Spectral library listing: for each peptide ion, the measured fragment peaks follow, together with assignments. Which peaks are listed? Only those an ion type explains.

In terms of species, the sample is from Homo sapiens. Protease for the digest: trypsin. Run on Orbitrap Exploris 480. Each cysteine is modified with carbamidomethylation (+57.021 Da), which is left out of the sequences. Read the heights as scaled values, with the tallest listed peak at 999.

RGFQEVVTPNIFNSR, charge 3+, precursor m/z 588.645
	101.071 48 = immonium Q
	102.055 103 = immonium E
	120.081 146 = immonium F
	173.129 93 = internal VT-CO
	175.119 46 = y1
	201.124 149 = internal VT
	212.103 205 = internal PN
	309.654 93 = b5²⁺
	325.187 46 = internal PNI
	359.189 105 = b6²⁺
	376.195 97 = y3
	415.713 72 = y7-NH3²⁺
	424.225 559 = y7²⁺
	459.246 214 = b8²⁺
	474.749 152 = y8²⁺
	489.260 100 = b4
	523.263 361 = y4
	582.642 102 = precursor-H2O³⁺
	590.306 57 = a5
	618.300 581 = b5
	636.348 207 = y5
	689.374 99 = a6
	717.370 648 = b6
	750.391 271 = y6
	788.444 122 = a7
	816.438 474 = b7
	830.419 76 = y7-NH3
	847.444 999 = y7
	889.493 98 = a8
	899.473 74 = b8-H2O
	917.486 432 = b8
	948.492 267 = y8
	1047.565 114 = y9
	1128.580 62 = b10
Match confidence: firm, 99%